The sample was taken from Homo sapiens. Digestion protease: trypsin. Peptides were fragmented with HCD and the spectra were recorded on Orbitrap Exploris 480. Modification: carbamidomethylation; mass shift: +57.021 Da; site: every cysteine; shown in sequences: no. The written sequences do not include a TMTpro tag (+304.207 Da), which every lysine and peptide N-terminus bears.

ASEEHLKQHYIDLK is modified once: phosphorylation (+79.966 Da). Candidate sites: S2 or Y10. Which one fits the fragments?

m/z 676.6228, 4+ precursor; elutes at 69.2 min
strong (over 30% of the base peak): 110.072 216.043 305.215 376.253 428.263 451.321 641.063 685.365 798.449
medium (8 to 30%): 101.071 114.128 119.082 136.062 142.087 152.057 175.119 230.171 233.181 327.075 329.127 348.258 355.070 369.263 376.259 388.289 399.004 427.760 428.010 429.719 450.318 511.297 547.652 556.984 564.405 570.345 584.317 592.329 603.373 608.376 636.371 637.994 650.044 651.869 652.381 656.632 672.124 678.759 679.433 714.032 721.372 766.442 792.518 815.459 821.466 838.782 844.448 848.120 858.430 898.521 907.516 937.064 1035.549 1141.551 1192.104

Localization to Y10 is in line with b3 at 592.329, b4 at 721.372 and b5 at 858.430; localization to S2 is not. The answer is Y10, corresponding to ASEEHLKQHY[Phospho]IDLK.

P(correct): 0.99
Peaks accounted for: 101.071 immonium Q | 110.072 immonium H | 216.043 immonium Y(ph) | 305.215 whole tag | 348.258 a1 | 376.253 b1 | 429.719 b5^2 | 451.321 y1 | 511.297 b8^3 | 556.984 b9^3 | 564.405 y2 | 592.329 b3 | 637.994 b10^3 | 672.124 parent-H2O^4 | 679.433 y3 | 714.032 b12^3 | 721.372 b4 | 766.442 b8^2 | 792.518 y4 | 858.430 b5 | 1035.549 y5